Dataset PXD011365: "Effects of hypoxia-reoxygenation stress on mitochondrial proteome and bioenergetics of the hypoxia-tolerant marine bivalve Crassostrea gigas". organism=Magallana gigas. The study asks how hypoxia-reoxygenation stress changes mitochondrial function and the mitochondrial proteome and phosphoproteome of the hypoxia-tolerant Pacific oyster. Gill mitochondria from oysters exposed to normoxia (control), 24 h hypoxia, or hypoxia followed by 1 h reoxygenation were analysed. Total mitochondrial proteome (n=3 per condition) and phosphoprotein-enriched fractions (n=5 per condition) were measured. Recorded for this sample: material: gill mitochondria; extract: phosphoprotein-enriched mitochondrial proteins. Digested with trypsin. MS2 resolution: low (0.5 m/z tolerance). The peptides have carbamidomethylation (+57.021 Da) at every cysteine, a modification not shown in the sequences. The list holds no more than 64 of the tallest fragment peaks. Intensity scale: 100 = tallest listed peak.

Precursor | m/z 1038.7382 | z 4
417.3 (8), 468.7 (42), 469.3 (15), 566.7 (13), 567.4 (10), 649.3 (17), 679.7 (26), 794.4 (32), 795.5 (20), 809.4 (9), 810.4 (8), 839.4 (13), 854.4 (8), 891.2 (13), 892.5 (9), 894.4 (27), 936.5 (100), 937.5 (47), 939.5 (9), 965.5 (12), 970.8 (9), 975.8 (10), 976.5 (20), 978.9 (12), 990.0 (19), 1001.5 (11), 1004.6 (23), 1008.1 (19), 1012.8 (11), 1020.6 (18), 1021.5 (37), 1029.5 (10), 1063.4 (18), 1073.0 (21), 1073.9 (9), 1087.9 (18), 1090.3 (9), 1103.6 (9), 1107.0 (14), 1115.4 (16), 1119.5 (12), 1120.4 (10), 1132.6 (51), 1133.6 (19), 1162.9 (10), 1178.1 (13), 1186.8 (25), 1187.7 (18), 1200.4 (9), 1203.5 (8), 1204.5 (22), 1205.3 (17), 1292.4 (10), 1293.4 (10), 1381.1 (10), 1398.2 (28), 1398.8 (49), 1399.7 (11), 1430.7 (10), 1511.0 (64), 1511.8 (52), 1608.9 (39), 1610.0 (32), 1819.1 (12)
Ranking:
- QTYTGEEPPQEPDTTTQRNPTPDPNPQPVPPLPDNQR [high, 90%]
Molecular formula: C177H271N51O65
Monoisotopic mass: 4150.9468 Da
Share of listed intensity explained: 46%
Measured neutral mass: 4150.924 Da
Annotated peaks:
y3+ +NQR: 417.3
y7+: 839.4
y8+ +P: 936.5
y8++: 468.7
y10+ +PV: 1132.6
y16++: 891.2
y18++ +PT: 990.0
y24+++: 894.4
y27+++ +EPD: 1008.1
b7+: 809.4
b19++: 1087.9
b21++ +PT: 1186.8
b23++ +PD: 1292.4
b29++: 1608.9
b18-H2O++: 1021.5
a10+: 1103.6
y25++ or b25++: 1398.2
b27++ or y27++: 1511.0
y8+ isotope: 937.5
y10+ isotope: 1133.6